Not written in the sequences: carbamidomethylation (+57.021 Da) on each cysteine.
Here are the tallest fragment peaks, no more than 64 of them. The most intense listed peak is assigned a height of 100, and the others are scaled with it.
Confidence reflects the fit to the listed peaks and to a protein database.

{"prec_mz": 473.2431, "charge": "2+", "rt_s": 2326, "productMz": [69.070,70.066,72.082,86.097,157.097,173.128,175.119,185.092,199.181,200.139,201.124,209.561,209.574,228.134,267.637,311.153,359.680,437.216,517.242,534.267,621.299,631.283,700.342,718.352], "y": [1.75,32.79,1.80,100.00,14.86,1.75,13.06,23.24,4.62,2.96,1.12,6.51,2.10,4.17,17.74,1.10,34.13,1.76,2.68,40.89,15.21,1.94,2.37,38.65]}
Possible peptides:
  GGIPSPFDR | 0.99
Molecular formula: C42H64N12O13
Calculated mass: 944.4716 Da
Precursor mass error: +0.1 ppm
Share of listed intensity explained: 94%
Bonds covered: 5 of 8
Protein: ATP-dependent 6-phosphofructokinase 1 (pfkA1, P72830)
Residues: 288-296
Taxon: Synechocystis sp.
Annotated peaks:
86.10 imm. L/I
534.27 y4
718.35 y6
359.68 y6(2+)
70.07 imm. P
185.09 internal PS
267.64 y4(2+)
621.30 y5
157.10 internal PS-CO
175.12 y1
228.13 b3
200.14 a3
517.24 y4-NH3
700.34 y6-H2O
437.22 y3
311.15 y5(2+)

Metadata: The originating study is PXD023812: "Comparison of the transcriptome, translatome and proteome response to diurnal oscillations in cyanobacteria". The sample derives from Synechocystis sp. PCC 6803 substr. GT-I. Sample conditions: strain: PCC 6803 substrain GT-I; material: cells; medium: BG-11; setting: turbidostat photobioreactor, artificial day-night light regime, 7% CO2. The protein sample was treated with trypsin for digestion. The peptide ions were fragmented by HCD; the mass spectrometer was Q Exactive HF.